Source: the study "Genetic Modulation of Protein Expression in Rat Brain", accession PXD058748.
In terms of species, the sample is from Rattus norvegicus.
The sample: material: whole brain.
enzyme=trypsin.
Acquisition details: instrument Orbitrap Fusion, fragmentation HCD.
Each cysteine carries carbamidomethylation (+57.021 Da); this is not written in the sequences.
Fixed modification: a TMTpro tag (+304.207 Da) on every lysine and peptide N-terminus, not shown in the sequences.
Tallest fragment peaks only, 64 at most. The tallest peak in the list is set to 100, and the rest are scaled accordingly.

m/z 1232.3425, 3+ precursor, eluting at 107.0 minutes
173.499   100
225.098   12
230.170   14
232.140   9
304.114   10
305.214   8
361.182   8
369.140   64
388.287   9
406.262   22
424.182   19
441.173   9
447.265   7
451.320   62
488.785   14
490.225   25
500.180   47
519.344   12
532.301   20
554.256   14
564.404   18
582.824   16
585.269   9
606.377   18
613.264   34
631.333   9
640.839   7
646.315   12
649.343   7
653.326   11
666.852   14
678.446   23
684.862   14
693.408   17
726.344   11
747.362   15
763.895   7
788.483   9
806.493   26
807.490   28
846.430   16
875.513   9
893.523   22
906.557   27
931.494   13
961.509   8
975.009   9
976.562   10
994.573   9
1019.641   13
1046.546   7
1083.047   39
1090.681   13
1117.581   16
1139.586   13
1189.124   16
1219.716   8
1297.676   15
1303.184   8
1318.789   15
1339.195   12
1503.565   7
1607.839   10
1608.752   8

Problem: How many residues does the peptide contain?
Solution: Its length is 30 residues.

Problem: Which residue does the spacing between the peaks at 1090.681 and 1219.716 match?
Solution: They sit 129.035 apart, and that matches glutamate (E) (residue mass 129.043).

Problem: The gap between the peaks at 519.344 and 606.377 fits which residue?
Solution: The peaks are 87.033 apart, matching serine (S) with residue mass 87.032.

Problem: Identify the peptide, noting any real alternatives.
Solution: TLSSLSTSTDAASVVHSTDLVVEAIVENLK, 0.99

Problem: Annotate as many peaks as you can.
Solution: internal HS 225.098 | internal STD 304.114 | intact tag 305.214 | b1 406.262 | internal HSTD 441.173 | y1 451.320 | b2 519.344 | y2 564.404 | b3 606.377 | y3 678.446 | b4 693.408 | b5-18 788.483 | b5 806.493 | y4 807.490 | b6-18 875.513 | b6 893.523 | y5 906.557 | b16^2 931.494 | b17^2 975.009 | b7-18 976.562 | b7 994.573 | y6 1019.641 | b19^2 1083.047 | y7 1090.681 | b20^2 1139.586 | b21^2 1189.124 | y8 1219.716 | b10 1297.676 | b23^2 1303.184 | y9 1318.789 | b14-18 1607.839

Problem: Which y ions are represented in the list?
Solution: y1, y2, y3, y4, y5, y6, y7, y8 and y9.

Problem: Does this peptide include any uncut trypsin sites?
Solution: No site was missed.